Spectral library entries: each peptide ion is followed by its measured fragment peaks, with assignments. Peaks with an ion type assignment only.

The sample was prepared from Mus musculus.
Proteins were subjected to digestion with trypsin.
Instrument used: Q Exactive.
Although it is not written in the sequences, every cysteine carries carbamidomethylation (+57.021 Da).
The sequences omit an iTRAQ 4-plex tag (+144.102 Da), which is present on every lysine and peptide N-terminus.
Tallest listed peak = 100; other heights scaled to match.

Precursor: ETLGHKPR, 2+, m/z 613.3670
moz=110.071 h=8 label=imm. H
moz=112.087 h=4 label=imm. R-NH3
moz=145.108 h=28 label=intact tag
moz=175.119 h=19 label=y1
moz=246.156 h=36 label=a1
moz=255.145 h=7 label=y2-NH3
moz=272.172 h=41 label=y2
moz=274.152 h=42 label=b1
moz=347.204 h=6 label=a2
moz=357.189 h=8 label=b2-H2O
moz=369.728 h=8 label=y5++
moz=370.257 h=6 label=internal-KP
moz=375.199 h=29 label=b2
moz=426.271 h=5 label=y6++
moz=460.290 h=14 label=a3
moz=467.285 h=11 label=internal-GHK
moz=470.271 h=5 label=b3-H2O
moz=476.794 h=18 label=y7++
moz=477.784 h=17 label=b6++
moz=488.284 h=14 label=b3
moz=527.342 h=7 label=y3-NH3
moz=544.369 h=26 label=y3
moz=545.305 h=22 label=b4
moz=580.371 h=6 label=internal-LGHK
moz=604.362 h=42 label=precursor-H2O++
moz=654.369 h=13 label=a5
moz=664.405 h=5 label=y4-NH3
moz=681.425 h=40 label=y4
moz=682.364 h=10 label=b5
moz=721.422 h=9 label=y5-NH3
moz=738.450 h=89 label=y5
moz=851.533 h=41 label=y6
moz=926.570 h=5 label=a6
moz=935.555 h=10 label=y7-NH3
moz=952.581 h=100 label=y7
moz=954.562 h=14 label=b6
Assignment confidence: 99%